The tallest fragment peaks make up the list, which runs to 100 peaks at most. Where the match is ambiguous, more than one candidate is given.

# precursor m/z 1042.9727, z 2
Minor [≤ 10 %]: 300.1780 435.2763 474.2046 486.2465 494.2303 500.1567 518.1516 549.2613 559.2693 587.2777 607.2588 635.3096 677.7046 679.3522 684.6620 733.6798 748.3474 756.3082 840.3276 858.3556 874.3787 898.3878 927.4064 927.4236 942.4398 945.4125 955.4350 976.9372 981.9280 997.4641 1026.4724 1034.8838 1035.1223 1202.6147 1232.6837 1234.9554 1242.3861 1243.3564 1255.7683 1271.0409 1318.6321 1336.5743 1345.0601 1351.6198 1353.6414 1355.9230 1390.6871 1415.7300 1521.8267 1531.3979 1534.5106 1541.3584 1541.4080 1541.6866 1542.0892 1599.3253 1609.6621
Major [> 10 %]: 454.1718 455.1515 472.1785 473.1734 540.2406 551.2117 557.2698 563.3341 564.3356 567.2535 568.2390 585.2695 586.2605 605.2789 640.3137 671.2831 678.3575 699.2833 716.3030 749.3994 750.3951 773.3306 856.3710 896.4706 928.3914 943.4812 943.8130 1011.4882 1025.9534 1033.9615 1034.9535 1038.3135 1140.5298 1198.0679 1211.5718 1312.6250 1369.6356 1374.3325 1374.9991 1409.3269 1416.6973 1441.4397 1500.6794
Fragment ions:
- y3, 435.28
- b4-H2O, 454.17
- b4-NH3, 455.15
- b4, 472.18
- NDLM internal, 474.20
- a5, 557.27
- y4, 563.33
- b5-H2O, 567.25
- b5-NH3, 568.24
- b5, 585.27
- y5, 678.36
- b6-NH3, 699.28
- b6, 716.30
- y6, 749.40
- b7-NH3, 756.31
- b7, 773.33
- b8-H2O, 856.37
- b8, 874.38
- y7, 896.47
- b9-H2O, 927.41
- b9-NH3, 928.39
- b9, 945.41
- y17-H2O^2, 976.94
- y8, 1011.49
- p-H2O^2, 1033.96
- y9, 1140.53
- y10, 1211.57
- y11, 1312.63
- y12-H2O, 1351.62
- y12, 1369.64
- y13, 1500.68
Proposed sequence: [Carbamidomethyl]-GQNDLMGTAEDFADQFLR [45%] / GQND[Carbamidomethyl]LMGTAEDFADQFLR [10%] / something unlisted [45%]

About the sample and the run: Biological source: Homo sapiens. Digestion enzyme: trypsin.